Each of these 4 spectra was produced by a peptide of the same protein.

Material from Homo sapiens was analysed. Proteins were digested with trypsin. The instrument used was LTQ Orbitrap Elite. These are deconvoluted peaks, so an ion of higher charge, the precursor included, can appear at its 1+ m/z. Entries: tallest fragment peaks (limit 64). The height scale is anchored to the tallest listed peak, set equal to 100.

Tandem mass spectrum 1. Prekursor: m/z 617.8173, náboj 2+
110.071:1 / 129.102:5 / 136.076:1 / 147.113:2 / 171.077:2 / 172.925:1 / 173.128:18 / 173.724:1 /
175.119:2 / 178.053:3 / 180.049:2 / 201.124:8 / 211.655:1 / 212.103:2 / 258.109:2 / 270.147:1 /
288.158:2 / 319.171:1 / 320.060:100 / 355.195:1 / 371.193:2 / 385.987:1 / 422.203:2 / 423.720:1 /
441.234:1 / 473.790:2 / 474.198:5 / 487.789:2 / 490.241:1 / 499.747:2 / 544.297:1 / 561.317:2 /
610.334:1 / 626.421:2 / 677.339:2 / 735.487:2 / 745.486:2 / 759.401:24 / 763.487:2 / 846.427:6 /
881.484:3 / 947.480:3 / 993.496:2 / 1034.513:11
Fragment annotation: 175.119 -> y_1 +R, 319.171 -> y_3 +GS, 759.401 -> y_7, 846.427 -> y_8 +S, 423.720 -> y_8 2+, 947.480 -> y_9 +T, 1034.513 -> y_10 +S, 201.124 -> b_2 +SL, 288.158 -> b_3 +S, 270.147 -> b_3-H2O, 371.193 -> b_4-H2O, 173.128 -> a_2, 441.234 -> internal PTEL
ID: SLSTSPTELGSR - 0.99

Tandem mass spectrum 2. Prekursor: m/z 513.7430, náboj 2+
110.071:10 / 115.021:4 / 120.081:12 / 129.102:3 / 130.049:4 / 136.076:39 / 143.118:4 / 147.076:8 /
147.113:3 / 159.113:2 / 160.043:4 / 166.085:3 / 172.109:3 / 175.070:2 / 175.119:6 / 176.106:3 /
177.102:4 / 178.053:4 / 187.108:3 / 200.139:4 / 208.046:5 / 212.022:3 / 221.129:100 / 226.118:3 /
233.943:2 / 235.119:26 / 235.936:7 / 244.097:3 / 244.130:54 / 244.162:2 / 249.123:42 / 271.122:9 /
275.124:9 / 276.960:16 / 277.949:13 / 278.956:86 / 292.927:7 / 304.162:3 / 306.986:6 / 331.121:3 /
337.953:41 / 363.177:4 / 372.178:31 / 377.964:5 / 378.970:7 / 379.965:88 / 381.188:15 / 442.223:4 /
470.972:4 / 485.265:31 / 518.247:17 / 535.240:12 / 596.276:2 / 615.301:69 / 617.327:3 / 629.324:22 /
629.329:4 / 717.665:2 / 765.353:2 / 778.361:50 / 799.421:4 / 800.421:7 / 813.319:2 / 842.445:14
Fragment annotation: 147.076 -> y_1 +Q, 244.130 -> y_2 +P, 381.188 -> y_3 +H, 518.247 -> y_4 +H, 615.301 -> y_5 +P, 778.361 -> y_6 +Y, 249.123 -> b_2 +TF, 130.049 -> y_1-NH3, 226.118 -> y_2-H2O, 363.177 -> y_3-H2O, 765.353 -> b_6-H2O, 221.129 -> a_2, 235.119 -> internal PH, 275.124 -> internal HH, 372.178 -> internal PHH, 535.240 -> internal YPHH, 110.071 -> imm H, 120.081 -> imm F, 136.076 -> imm Y
ID: TFYPHHPQ - 0.99

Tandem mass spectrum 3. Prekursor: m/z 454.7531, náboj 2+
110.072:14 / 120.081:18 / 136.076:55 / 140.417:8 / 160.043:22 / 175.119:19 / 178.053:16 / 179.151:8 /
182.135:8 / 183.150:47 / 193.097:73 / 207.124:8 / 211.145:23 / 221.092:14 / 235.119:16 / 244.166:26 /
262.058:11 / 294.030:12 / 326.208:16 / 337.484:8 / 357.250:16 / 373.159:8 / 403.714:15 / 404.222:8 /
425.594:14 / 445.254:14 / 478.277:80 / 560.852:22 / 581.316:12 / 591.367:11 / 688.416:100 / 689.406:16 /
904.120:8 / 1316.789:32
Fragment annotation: 244.166 -> y_2 +PK, 478.277 -> y_4 +PH, 591.367 -> y_5 +L, 688.416 -> y_6 +P, 221.092 -> b_2 +GY, 193.097 -> a_2, 183.150 -> internal PL-CO, 207.124 -> internal PH-CO, 211.145 -> internal PL, 235.119 -> internal PH, 445.254 -> internal PLPH, 110.072 -> imm H, 136.076 -> imm Y
ID: GYPLPHPK - 0.95

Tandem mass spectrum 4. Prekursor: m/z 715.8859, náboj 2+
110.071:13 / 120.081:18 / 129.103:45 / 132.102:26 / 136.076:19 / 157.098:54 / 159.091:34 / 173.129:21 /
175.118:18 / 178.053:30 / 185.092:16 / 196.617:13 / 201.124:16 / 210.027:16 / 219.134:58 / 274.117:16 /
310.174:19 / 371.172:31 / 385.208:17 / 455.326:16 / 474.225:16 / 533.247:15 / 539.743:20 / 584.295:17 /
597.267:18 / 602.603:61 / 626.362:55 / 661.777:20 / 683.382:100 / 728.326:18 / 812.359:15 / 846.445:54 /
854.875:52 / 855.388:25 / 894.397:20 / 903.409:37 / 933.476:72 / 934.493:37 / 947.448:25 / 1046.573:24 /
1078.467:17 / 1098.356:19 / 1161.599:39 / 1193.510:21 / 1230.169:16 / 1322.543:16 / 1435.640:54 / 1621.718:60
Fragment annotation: 175.118 -> y_1 +R, 626.362 -> y_6, 683.382 -> y_7 +G, 846.445 -> y_8 +Y, 933.476 -> y_9 +S, 1046.573 -> y_10 +L, 1161.599 -> y_11 +D, 157.098 -> b_2 +GV, 385.208 -> b_4 +LD, 129.103 -> a_2, 136.076 -> imm Y
ID: GVLDLSYGPGPSLR - 0.99

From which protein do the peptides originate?
Protein PRRC2B (PRRC2B, Q5JSZ5).